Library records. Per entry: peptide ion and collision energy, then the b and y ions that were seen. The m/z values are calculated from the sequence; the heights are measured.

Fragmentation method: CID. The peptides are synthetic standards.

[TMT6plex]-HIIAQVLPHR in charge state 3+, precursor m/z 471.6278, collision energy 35
156.593	10	y2^2+
175.119	70	y1
205.119	50	y3^2+
240.660	20	b2^2+
261.661	70	y4^2+
297.202	190	b3^2+
311.195	20	y5^2+
312.178	50	y2
332.721	230	b4^2+
367.229	180	b1
375.224	70	y6^2+
396.750	919	b5^2+
409.231	999	y3
410.743	430	y7^2+
446.284	869	b6^2+
480.313	220	b2
502.826	190	b7^2+
522.315	500	y4
523.827	180	y9^2+
551.353	10	b8^2+
593.397	320	b3
619.882	70	b9^2+
621.383	380	y5
664.434	170	b4
749.442	120	y6
792.493	110	b5
820.479	130	y7
891.561	60	b6
1004.645	20	b7

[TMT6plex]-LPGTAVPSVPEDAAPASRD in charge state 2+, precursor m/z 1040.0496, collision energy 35
343.254	220	b1
497.328	30	b3
545.268	70	y5
598.376	90	b4
616.305	30	y6
669.413	320	b5
687.342	549	y7
741.365	20	y15^2+
768.482	490	b6
802.369	100	y8
865.534	20	b7
868.926	100	y18^2+
931.412	10	y9
952.567	60	b8
973.531	60	b18^2+
1028.464	150	y10
1051.635	90	b9
1127.533	30	y11
1214.565	40	y12
1277.730	40	b11
1311.618	999	y13
1392.757	210	b12
1410.686	100	y14
1463.794	20	b13
1481.723	60	y15
1534.831	50	b14
1582.771	20	y16
1639.792	20	y17
1736.845	559	y18

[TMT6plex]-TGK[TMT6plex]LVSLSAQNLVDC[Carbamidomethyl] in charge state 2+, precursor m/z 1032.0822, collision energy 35
393.144	10	y3
579.387	40	b7^2+
620.271	10	y5
622.903	50	b8^2+
658.421	90	b9^2+
722.450	130	b10^2+
745.497	60	b3
748.329	10	y6
779.472	460	b11^2+
836.014	999	b12^2+
858.581	150	b4
885.548	460	b13^2+
906.399	20	y8
943.062	819	b14^2+
957.650	330	b5
1019.483	10	y9
1044.682	70	b6
1106.515	40	y10
1157.766	80	b7
1205.583	10	y11
1244.798	70	b8
1315.835	70	b9
1443.894	70	b10
1557.937	30	b11
1671.021	20	b12
1732.947	10	y14

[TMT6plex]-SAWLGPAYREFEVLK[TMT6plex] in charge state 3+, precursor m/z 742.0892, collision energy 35
317.202	180	b1
359.239	30	y4^2+
376.276	420	y1
388.239	320	b2
432.773	20	y5^2+
489.360	460	y2
574.319	639	b3
575.345	230	y7^2+
588.428	619	y3
616.343	200	b9^2+
656.877	160	y8^2+
680.864	210	b10^2+
687.403	669	b4
692.395	40	y9^2+
717.471	240	y4
744.424	110	b5
754.398	80	b11^2+
769.432	999	y11^2+
818.920	969	b12^2+
825.974	729	y12^2+
841.477	20	b6
864.539	340	y5
868.454	390	b13^2+
912.514	280	b7
919.014	759	y13^2+
924.996	370	b14^2+
954.533	679	y14^2+
993.582	300	y6
1075.577	150	b8
1312.746	20	y8
1383.783	50	y9
1480.836	30	y10
1537.858	30	y11
1636.832	30	b12
1735.901	20	b13
1848.985	10	b14

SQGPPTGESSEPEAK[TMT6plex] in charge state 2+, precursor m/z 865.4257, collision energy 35
376.276	110	y1
447.313	40	y2
467.225	10	b5
488.761	30	y7^2+
568.273	30	b6
576.355	10	y3
632.317	20	y10^2+
673.408	649	y4
729.370	519	y12^2+
754.337	70	b8
757.880	999	y13^2+
802.451	180	y5
821.910	60	y14^2+
841.369	40	b9
889.483	120	y6
928.401	50	b10
976.515	200	y7
1057.443	200	b11
1105.557	50	y8
1162.579	130	y9
1263.627	40	y10
1283.539	10	b13
1354.576	20	b14
1360.679	50	y11
1457.732	10	y12
1514.754	10	y13

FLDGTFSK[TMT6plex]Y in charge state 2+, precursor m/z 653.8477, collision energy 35
261.160	86	b2
376.187	118	b3
387.223	21	y4^2+
433.208	86	b4
437.747	21	y5^2+
466.258	21	y6^2+
523.771	150	y7^2+
534.256	193	b5
539.339	301	y2
563.311	999	b8^2+
580.313	43	y8^2+
626.371	774	y3
681.324	129	b6
768.356	54	b7
773.440	644	y4
874.487	86	y5
931.509	183	y6
1046.536	279	y7

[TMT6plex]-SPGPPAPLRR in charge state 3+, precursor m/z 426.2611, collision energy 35
175.119	150	y1
271.182	320	y4^2+
317.202	100	b1
331.220	10	y2
355.227	40	y6^2+
403.753	120	y7^2+
414.255	20	b2
432.264	10	y8^2+
444.304	30	y3
471.276	999	b3
480.791	280	y9^2+
541.357	350	y4
551.832	240	b9^2+
568.329	20	b4
612.394	70	y5
709.447	140	y6
736.419	110	b6
946.556	10	b8

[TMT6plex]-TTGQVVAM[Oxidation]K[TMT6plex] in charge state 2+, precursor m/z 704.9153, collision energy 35
331.218	310	b1
376.276	450	y1
432.266	140	b2
489.287	180	b3
523.311	260	y2
539.810	40	y8^2+
594.348	629	y3
617.346	500	b4
693.417	470	y4
716.414	480	b5
792.485	270	y5
815.482	999	b6
886.520	500	b7
920.544	140	y6
977.565	230	y7
1033.555	280	b8
1078.613	330	y8

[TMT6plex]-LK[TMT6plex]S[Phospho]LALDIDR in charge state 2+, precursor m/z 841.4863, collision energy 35
290.146	70	y2
316.174	50	y5^2+
343.254	270	b1
351.693	20	y6^2+
403.230	999	y3
491.734	60	y8^2+
518.257	340	y4
526.320	100	b5^2+
582.862	90	b6^2+
631.341	340	y5
640.375	220	b7^2+
670.363	230	y9^2+
700.512	490	b2
702.378	470	y6
754.430	509	b9^2+
815.462	749	y7
867.510	70	b3
980.595	100	b4
982.461	150	y8
1051.632	280	b5
1164.716	320	b6
1279.743	889	b7
1339.718	100	y9
1392.827	80	b8
1507.854	749	b9

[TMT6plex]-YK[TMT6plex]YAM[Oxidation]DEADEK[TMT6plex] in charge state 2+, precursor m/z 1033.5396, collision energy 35
376.276	111	y1
505.318	999	y2
691.382	222	y4
750.491	111	b2
820.425	666	y5
837.426	111	y10^2+
913.555	111	b3
935.452	111	y6
984.592	222	b4
1246.654	444	b6
1316.588	111	y9
1375.697	111	b7
1561.761	888	b9
1690.803	111	b10

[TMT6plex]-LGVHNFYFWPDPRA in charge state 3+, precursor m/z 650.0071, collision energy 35
229.622	10	y4^2+
318.705	20	b4^2+
343.209	819	y3
375.727	90	b5^2+
400.276	30	b2
449.261	190	b6^2+
499.344	539	b3
530.792	150	b7^2+
555.289	100	y5
599.788	10	y9^2+
604.327	250	b8^2+
636.403	60	b4
697.366	599	b9^2+
741.368	80	y6
745.893	10	b10^2+
750.446	20	b5
803.383	999	y13^2+
888.436	100	y7
897.514	40	b6
1051.500	50	y8
1060.578	40	b7
1198.568	10	y9
1207.646	60	b8